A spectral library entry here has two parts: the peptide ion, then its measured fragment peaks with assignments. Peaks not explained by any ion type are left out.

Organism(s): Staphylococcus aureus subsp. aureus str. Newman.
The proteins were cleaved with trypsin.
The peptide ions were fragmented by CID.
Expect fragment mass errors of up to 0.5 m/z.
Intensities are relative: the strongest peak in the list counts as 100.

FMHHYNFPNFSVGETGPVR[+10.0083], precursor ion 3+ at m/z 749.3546
381.4 6 y3
438.4 12 y4
489.4 10 b7(2+)
539.4 21 y5
594.8 21 b9(2+)
635.5 39 y12(2+)
668.5 79 y6 or b10(2+)
703.0 55 b11-H2O(2+)
707.5 5 y7-H2O
708.9 11 y13(2+)
712.0 51 b11(2+)
725.5 100 y7
726.6 18 y7+i
761.5 11 b12(2+)
790.1 18 b13(2+)
824.7 31 y8
825.6 5 y8+i
830.4 16 b6
854.6 19 b14(2+)
905.2 30 b15(2+)
911.6 30 y9
912.6 6 y9+i
933.4 10 b16(2+)
977.5 28 b7
978.5 11 b7+i
984.9 10 y17(2+)
1058.7 8 y10
Assignment confidence: confident